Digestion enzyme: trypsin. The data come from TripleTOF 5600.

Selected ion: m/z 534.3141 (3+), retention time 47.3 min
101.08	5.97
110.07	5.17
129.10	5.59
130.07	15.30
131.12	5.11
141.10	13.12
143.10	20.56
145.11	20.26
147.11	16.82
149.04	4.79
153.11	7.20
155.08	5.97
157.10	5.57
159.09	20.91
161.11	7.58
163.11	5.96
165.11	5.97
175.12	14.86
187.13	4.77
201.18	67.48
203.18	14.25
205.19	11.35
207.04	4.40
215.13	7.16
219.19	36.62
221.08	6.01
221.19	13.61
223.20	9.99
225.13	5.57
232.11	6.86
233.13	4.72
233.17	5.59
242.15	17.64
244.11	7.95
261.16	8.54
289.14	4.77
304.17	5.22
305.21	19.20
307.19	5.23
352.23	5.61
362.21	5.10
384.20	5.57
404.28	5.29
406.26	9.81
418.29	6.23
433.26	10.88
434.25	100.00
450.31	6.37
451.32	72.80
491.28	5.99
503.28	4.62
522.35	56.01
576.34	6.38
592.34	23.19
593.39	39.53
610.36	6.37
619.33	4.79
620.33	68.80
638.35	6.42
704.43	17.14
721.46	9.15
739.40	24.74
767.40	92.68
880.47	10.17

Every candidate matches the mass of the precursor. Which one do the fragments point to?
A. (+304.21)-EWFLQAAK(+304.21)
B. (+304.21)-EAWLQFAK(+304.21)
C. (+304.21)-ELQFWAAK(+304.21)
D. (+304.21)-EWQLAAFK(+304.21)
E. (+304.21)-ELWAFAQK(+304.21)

Pick A, (+304.21)-EWFLQAAK(+304.21). Matching b and y ions: 8 for A, 3 for B, 4 for C, 3 for D and 2 for E.

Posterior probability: 0.99
What each peak is: 159.09 W immonium; 261.16 FL internal; 406.26 a(1); 434.25 b(1); 451.32 y(1); 522.35 y(2); 592.34 a(2); 593.39 y(3); 620.33 b(2); 704.43 y(4)-NH3; 721.46 y(4); 739.40 a(3); 767.40 b(3); 880.47 b(4)